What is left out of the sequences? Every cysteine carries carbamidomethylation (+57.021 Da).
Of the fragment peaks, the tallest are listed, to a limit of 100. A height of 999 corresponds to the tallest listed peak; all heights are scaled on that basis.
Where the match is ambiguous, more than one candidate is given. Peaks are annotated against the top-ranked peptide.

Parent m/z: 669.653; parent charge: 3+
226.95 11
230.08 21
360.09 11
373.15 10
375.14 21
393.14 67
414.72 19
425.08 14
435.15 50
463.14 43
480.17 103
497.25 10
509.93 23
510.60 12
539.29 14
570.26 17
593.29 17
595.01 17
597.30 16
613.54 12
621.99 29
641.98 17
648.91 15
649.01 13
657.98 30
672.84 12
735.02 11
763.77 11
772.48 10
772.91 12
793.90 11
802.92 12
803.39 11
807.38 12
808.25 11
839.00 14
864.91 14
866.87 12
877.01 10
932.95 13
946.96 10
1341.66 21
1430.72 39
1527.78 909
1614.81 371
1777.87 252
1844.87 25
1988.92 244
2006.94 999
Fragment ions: y10 (1430.72); y11 (1527.78); y12 (1614.81); y13 (1777.87); y13(3+) (593.29); b2 (230.08); b3 (393.14); b4 (480.17); precursor (2006.94)
Match: DNYSPGWK[+86.0368]FNHWELK (35%)

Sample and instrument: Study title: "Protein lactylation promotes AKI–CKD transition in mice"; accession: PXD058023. Sample source (organism): Mus musculus. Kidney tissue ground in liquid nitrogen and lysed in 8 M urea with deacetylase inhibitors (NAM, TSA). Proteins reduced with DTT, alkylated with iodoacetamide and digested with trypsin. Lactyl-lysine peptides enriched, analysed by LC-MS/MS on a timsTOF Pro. Sample conditions: material: kidney. For digestion, trypsin was used. Instrument used: timsTOF Pro. Fragment m/z values are singly charged equivalents where a charge could be assigned, and as recorded otherwise.